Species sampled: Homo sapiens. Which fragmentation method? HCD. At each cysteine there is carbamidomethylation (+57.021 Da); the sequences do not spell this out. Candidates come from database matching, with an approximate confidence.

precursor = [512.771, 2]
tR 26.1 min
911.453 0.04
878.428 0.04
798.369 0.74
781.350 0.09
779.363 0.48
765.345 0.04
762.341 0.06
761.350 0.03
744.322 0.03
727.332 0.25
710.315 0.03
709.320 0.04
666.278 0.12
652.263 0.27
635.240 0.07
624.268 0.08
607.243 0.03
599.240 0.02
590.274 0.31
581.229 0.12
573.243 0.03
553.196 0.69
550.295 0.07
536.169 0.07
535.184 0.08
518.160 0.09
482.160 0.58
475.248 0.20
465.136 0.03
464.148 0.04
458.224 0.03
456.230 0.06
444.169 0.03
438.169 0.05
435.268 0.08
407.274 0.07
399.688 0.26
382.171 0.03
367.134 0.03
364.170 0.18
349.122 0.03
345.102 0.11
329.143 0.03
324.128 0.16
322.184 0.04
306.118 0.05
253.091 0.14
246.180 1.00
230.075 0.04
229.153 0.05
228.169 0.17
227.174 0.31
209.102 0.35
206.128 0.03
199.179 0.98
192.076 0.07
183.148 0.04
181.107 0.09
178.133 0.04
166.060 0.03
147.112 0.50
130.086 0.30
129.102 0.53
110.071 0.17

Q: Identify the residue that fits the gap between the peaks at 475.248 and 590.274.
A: A difference of 115.026 is observed; it matches aspartate (D), residue mass 115.027.

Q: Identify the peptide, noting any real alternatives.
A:
  LIAHDNDVK, confident

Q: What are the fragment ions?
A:
110.07	imm(H)
129.10	y1-H2O
130.09	y1-NH3
147.11	y1
181.11	internal AH-CO
199.18	a2
209.10	internal AH
227.17	b2
228.17	y2-H2O
229.15	y2-NH3
230.08	internal DN
246.18	y2
253.09	internal HD
322.18	internal IAH
324.13	internal AHD
329.14	internal NDV
345.10	internal DND
364.17	y6++
367.13	internal HDN
399.69	y7++
407.27	a4
435.27	b4
438.17	internal AHDN
444.17	internal DNDV
456.23	y8++
458.22	y4-NH3
475.25	y4
482.16	internal HDND
550.30	b5
573.24	y5-NH3
590.27	y5
709.32	y6-H2O
727.33	y6
761.35	b7-H2O
762.34	b7-NH3
779.36	b7
798.37	y7
878.43	b8
911.45	y8